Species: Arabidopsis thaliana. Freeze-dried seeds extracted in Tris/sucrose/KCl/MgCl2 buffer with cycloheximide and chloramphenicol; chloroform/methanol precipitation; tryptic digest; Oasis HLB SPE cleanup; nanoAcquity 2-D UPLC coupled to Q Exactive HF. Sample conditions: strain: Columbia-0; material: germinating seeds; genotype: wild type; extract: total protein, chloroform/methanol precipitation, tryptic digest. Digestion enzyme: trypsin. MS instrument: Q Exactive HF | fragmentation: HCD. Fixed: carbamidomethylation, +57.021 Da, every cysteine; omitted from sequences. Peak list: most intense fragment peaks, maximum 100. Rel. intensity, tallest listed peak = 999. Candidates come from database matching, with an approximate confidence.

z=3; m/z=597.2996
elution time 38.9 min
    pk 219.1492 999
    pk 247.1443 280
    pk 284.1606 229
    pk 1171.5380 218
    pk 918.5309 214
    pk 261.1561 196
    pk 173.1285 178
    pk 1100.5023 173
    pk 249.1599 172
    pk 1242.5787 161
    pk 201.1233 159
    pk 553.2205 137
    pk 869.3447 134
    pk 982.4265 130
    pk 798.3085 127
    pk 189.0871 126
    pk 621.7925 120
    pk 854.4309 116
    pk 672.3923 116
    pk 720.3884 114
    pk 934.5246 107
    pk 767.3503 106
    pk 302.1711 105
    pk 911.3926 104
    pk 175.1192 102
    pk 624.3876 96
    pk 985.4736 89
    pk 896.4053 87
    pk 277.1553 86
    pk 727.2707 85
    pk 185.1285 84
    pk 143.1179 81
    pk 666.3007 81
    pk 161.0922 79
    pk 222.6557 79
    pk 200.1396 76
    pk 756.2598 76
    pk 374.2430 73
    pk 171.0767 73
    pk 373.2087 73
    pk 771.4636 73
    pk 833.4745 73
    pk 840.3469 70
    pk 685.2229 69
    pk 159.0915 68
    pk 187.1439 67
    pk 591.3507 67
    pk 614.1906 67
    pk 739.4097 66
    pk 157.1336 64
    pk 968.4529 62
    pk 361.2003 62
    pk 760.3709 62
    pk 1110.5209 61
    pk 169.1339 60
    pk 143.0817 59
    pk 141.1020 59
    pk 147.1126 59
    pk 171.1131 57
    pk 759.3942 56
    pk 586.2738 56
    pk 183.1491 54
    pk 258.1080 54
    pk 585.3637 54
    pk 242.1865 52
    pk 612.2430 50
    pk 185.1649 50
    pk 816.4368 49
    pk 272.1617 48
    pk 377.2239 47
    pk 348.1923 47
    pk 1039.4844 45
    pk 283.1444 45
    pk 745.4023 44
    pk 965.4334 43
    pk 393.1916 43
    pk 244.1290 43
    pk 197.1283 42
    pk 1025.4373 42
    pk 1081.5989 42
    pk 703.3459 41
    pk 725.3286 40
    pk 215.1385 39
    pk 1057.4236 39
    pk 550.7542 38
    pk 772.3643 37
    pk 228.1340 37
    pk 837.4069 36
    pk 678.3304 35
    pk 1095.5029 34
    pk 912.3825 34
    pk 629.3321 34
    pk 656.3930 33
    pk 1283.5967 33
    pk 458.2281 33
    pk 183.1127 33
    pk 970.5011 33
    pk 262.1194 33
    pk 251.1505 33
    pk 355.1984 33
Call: FVTSLAADMDDHILKN
Probability: 0.99
Modified residues: none; Molecular formula: C78H124N20O26S; Calculated mass: 1788.8716 Da; Error: +3.0 ppm; Matched intensity: 40%; Backbone bonds with an ion: 12 of 15; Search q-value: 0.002; Neutral mass: 1788.877 Da; Peptide ends: one end was not made by the enzyme; Residues the ladder does not order: F1-V2, H12-I13, K15-N16
What each peak is: 261.16 [y2 +KN]; 374.24 [y3 +L]; 624.39 [y5 +HI]; 739.41 [y6 +D]; 854.43 [y7 +D]; 985.47 [y8 +M]; 1100.50 [y9 +D]; 550.75 [y9^2]; 1171.54 [y10 +A]; 586.27 [y10^2]; 1242.58 [y11 +A]; 621.79 [y11^2]; 678.33 [y12^2 +L]; 772.36 [y14^2 +TS]; 247.14 [b2 +FV]; 348.19 [b3 +T]; 244.13 [y2-NH3]; 361.20 [y6-H2O^2]; 837.41 [y7-NH3]; 968.45 [y8-NH3]; 219.15 [a2]; 258.11 [int(AAD)]; 272.16 [int(SLA)]; 284.16 [int(TSL-H2O)]; 302.17 [int(TSL)]; 373.21 [int(TSLA)]